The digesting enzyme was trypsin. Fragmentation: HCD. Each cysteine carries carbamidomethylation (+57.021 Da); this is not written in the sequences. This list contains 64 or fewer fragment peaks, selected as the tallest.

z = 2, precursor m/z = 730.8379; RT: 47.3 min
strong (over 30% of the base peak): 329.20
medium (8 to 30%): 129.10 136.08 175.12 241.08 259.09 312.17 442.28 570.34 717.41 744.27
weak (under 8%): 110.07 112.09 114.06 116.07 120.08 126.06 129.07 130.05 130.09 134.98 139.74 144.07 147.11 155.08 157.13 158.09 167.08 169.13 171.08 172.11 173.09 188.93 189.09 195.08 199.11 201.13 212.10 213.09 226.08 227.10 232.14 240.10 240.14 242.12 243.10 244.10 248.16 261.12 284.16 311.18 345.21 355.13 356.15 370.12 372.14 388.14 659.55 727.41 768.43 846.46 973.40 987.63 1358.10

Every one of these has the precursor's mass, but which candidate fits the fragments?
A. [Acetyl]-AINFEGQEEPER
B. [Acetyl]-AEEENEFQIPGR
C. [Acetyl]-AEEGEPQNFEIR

Selected: B, [Acetyl]-AEEENEFQIPGR.

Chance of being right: 99%
Annotated peaks: Imm-R-NH3 at 112.09, b1 at 114.06, Imm-F at 120.08, int PG at 155.08, y1-NH3 at 158.09, y1 at 175.12, int EN-H2O at 226.08, y2 at 232.14, int EE-H2O at 241.08, b2 at 243.10, int EN at 244.10, int EE at 259.09, y3-H2O at 311.18, y3-NH3 at 312.17, y3 at 329.20, int EEE-H2O at 370.12, b3 at 372.14, int EEE at 388.14, y4 at 442.28, y5 at 570.34, y6 at 717.41, b6 at 744.27, y7 at 846.46